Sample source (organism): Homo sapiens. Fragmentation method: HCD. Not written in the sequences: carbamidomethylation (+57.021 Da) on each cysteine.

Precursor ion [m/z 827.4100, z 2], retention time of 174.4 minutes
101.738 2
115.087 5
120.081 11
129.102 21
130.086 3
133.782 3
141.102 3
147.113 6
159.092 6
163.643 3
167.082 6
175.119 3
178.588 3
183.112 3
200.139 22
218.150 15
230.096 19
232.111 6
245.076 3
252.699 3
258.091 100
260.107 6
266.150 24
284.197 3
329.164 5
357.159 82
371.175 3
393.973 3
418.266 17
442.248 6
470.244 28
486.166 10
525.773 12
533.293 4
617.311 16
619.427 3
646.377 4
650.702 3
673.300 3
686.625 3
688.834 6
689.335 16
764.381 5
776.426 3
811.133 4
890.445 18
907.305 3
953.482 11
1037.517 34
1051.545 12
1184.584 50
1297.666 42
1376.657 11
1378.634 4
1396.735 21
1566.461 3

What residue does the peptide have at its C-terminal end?
Lysine, symbol K.

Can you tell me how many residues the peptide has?
It has 14 residues.

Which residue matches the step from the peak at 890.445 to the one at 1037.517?
That is a gap of 147.072, so it matches phenylalanine (F) (residue mass 147.068).

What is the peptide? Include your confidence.
PCVLFFDELDSIAK
Conf.: firm

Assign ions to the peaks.
mz,ion
258.09,b(2)
357.16,b(3)
1184.58,y(10)
1297.67,y(11)
1037.52,y(9)
470.24,b(4)
200.14,y(2)-H2O
129.10,y(1)-H2O
1396.74,y(12)
230.10,a(2)
890.45,y(8)
418.27,y(4)
617.31,b(5)
218.15,y(2)
120.08,imm(F)
232.11,CV-CO internal
147.11,y(1)
442.25,a(4)
260.11,CV internal
329.16,a(3)
764.38,b(6)
533.29,y(5)
646.38,y(6)
245.08,DE internal
130.09,y(1)-NH3

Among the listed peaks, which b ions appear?
b2, b3, b4, b5 and b6.

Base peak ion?
You are looking at b(2) at m/z 258.091, which corresponds to the first 2 residues (PC), charge 1+.

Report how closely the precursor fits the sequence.
Expected m/z 827.4133; deviation -4.0 ppm.